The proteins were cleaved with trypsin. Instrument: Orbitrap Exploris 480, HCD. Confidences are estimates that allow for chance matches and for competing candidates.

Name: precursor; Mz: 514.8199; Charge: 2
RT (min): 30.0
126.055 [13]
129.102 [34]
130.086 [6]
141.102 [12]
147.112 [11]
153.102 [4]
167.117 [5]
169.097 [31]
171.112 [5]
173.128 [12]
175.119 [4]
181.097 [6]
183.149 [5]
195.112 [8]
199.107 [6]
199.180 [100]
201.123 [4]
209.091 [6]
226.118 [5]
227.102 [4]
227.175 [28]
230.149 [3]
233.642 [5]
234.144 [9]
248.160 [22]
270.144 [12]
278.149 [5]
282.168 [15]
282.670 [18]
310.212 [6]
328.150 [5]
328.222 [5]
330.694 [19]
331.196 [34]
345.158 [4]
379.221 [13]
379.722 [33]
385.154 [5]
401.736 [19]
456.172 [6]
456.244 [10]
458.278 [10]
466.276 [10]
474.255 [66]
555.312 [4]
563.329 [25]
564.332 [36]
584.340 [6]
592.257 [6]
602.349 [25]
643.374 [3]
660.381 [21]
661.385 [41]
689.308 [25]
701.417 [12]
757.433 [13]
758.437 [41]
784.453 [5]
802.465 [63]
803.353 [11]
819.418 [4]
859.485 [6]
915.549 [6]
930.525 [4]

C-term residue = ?
K (lysine).

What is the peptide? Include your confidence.
- LITVKPETK	0.99

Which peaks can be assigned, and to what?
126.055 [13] ?
129.102 [34] y1-H2O
130.086 [6] y1-NH3
141.102 [12] ?
147.112 [11] y1
153.102 [4] ?
167.117 [5] ?
169.097 [31] ?
171.112 [5] ?
173.128 [12] internal TV-CO
175.119 [4] ?
181.097 [6] ?
183.149 [5] ?
195.112 [8] ?
199.107 [6] internal PE-CO
199.180 [100] a2
201.123 [4] internal TV
209.091 [6] internal PE-H2O
226.118 [5] ?
227.102 [4] internal PE
227.175 [28] b2
230.149 [3] y2-H2O
233.642 [5] ?
234.144 [9] ?
248.160 [22] y2
270.144 [12] ?
278.149 [5] ?
282.168 [15] ?
282.670 [18] ?
310.212 [6] b3-H2O
328.150 [5] internal PET
328.222 [5] b3
330.694 [19] ?
331.196 [34] ?
345.158 [4] ?
379.221 [13] ?
379.722 [33] ?
385.154 [5] ?
401.736 [19] y7(2+)
456.172 [6] ?
456.244 [10] y4-H2O
458.278 [10] y8(2+)
466.276 [10] ?
474.255 [66] y4
555.312 [4] ?
563.329 [25] ?
564.332 [36] ?
584.340 [6] y5-H2O
592.257 [6] ?
602.349 [25] y5
643.374 [3] ?
660.381 [21] ?
661.385 [41] ?
689.308 [25] ?
701.417 [12] y6
757.433 [13] ?
758.437 [41] ?
784.453 [5] y7-H2O
802.465 [63] y7
803.353 [11] ?
819.418 [4] ?
859.485 [6] ?
915.549 [6] y8
930.525 [4] ?

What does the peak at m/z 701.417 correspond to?
Ion: y6. m/z: 701.417. Corresponds to the last 6 residues (VKPETK), charge 1+.

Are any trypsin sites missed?
Missed sites: 0.